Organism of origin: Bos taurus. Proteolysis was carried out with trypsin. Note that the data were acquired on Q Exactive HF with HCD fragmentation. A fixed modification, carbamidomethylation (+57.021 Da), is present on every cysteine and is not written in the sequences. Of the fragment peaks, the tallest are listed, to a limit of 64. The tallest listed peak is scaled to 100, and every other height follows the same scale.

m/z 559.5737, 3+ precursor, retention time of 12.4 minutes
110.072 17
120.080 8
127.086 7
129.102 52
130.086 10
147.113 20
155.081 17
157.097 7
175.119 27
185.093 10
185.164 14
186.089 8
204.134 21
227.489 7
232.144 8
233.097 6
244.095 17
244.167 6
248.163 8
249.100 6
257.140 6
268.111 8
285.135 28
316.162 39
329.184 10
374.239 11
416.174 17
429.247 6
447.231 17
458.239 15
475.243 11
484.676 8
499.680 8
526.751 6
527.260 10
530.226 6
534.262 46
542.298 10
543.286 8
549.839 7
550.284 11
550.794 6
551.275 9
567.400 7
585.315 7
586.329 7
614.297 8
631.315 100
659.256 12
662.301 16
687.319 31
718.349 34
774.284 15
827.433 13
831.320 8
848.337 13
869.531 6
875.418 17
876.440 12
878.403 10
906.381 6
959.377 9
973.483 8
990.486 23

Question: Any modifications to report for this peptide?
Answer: No reportable modification.

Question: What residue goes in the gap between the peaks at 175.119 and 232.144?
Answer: Subtraction gives 57.025, which matches the residue mass of glycine (G) (57.021).

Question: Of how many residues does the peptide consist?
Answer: 15 residues long.

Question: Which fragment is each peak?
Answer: [(175.119, "y1"), (232.144, "y2"), (447.231, "y4"), (534.262, "y5"), (631.315, "y6"), (316.162, "y6²⁺"), (718.349, "y7"), (285.135, "b2"), (416.174, "b3"), (530.226, "b4"), (659.256, "b5"), (774.284, "b6"), (831.320, "b7"), (959.377, "b8"), (614.297, "y6-NH3"), (257.140, "a2"), (157.097, "internal SP-CO"), (185.093, "internal SP"), (186.089, "internal GQ"), (110.072, "H immonium"), (120.080, "F immonium")]

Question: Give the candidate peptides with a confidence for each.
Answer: FHMNEDGQSPSSQGR (firm, 99%)